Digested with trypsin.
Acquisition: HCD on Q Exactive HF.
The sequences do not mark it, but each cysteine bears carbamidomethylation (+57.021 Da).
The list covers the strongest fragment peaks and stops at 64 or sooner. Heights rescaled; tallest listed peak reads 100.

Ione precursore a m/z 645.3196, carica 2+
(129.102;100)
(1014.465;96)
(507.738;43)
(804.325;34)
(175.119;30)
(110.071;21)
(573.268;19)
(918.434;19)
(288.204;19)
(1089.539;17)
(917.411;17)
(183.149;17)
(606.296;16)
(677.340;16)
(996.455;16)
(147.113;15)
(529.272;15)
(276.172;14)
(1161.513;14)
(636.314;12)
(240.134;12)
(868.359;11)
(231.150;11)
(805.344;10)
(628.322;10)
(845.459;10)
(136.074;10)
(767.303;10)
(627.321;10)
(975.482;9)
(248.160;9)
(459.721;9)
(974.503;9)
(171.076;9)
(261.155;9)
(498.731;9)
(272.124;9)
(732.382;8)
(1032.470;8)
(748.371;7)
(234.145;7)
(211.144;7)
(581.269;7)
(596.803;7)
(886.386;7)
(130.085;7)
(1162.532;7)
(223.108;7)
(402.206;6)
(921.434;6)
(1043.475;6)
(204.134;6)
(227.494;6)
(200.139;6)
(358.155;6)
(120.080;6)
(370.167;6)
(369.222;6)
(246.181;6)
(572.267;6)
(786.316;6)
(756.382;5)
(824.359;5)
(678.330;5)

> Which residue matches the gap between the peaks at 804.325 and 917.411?
Gap: 113.086 | Match: leucine or isoleucine (L/I) | Residue mass: 113.084

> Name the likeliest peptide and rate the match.
KFPLCDGSHTK - confident, 99%

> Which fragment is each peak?
Imm-H (110.071), Imm-F (120.080), y1-H2O+ (129.102), y1-NH3+ (130.085), y1+ (147.113), int. PL-CO (183.149), int. PL (211.144), y2+ (248.160), b2+ (276.172), y9-H2O++ (498.731), y9++ (507.738), y5+ (529.272), b10++ (572.267), y10++ (581.269), b5-H2O+ (628.322), precursor-H2O++ (636.314), y7-H2O+ (786.316), y7+ (804.325), y8+ (917.411), y9-H2O+ (996.455), y9+ (1014.465)

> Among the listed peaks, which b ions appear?
b2 and b10.

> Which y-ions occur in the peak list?
y1, y2, y5, y7, y8, y9 and y10.